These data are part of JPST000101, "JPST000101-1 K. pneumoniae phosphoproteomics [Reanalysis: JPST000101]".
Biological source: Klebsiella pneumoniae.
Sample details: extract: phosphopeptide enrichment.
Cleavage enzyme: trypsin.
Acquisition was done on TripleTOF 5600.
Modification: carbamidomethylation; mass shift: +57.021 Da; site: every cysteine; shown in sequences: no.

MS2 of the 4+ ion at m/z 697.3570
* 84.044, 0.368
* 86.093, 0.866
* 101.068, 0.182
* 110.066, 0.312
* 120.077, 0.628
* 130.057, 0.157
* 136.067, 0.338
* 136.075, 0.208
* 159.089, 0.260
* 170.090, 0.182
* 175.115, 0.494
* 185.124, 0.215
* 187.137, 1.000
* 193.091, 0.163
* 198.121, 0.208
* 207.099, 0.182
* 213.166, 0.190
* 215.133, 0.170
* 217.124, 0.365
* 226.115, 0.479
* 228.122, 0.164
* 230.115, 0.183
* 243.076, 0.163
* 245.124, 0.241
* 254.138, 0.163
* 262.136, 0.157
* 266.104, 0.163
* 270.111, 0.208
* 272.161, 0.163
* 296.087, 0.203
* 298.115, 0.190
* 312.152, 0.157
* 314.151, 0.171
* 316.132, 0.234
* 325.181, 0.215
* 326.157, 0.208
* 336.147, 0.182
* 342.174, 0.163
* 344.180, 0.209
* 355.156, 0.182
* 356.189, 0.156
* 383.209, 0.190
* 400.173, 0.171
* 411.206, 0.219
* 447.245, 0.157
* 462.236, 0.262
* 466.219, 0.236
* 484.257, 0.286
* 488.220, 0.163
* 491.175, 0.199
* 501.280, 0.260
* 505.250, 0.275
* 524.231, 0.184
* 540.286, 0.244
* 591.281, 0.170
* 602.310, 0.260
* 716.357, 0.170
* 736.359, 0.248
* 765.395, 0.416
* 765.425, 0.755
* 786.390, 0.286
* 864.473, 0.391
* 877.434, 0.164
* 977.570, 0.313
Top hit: TLEWATSSPPPFYNFAIVPQVHER (0.90)
Mods: none; Molecular formula: C131H188N32O36; Monoisotopic mass: 2785.3864 Da; Measured neutral mass: 2785.399 Da
Annotation: immonium E-H2O (84.04), immonium L/I (86.09), immonium Y (136.08), immonium W (159.09), y(1) (175.12), b(2) (215.13), y(4)-NH3^2 (262.14), y(5)-NH3^2 (326.16), b(3) (344.18), y(6)^2 (383.21), y(4) (540.29), y(6) (765.40), y(7) (864.47), y(8) (977.57)